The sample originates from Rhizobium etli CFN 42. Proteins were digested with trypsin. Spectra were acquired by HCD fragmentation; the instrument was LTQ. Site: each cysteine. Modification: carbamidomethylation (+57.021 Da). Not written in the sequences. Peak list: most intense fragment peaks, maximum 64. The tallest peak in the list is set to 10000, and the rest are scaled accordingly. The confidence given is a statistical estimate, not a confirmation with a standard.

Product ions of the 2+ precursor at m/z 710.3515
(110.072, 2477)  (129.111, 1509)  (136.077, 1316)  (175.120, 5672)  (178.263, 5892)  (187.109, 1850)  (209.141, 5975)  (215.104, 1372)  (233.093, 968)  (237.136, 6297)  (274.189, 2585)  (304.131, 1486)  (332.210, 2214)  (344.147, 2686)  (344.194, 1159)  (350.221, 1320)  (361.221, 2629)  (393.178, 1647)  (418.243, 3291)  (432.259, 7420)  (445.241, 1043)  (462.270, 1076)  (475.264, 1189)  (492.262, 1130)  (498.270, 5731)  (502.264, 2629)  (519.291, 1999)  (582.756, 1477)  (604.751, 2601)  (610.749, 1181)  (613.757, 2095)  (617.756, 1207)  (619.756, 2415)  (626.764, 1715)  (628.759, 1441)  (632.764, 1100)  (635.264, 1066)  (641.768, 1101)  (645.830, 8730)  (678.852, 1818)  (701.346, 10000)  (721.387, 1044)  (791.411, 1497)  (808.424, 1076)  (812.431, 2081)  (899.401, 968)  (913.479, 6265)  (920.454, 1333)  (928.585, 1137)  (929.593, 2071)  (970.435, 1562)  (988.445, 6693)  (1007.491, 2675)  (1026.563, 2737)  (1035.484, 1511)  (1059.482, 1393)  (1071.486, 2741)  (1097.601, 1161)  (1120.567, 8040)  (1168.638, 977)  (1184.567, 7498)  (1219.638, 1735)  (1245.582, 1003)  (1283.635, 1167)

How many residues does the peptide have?
12 residues.

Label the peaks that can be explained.
175.12 (y1), 361.22 (y3), 432.26 (y4), 791.41 (y7), 920.45 (y8), 1035.48 (y9), 645.83 (y11^2), 988.45 (b8), 1059.48 (b9), 1245.58 (b11), 344.19 (y3-NH3), 970.44 (b8-H2O), 701.35 (precursor-H2O^2)

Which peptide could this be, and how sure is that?
EVRDEMIDAVSR [confident]
Probably co-isolated: HVITAYEDLGM(+15.99)R (2+, m/z 710.85): 237.14 (b2), 350.22 (b3), 492.26 (y4), 899.40 (y7), 1071.49 (y9), 1184.57 (y10), 1283.64 (y11)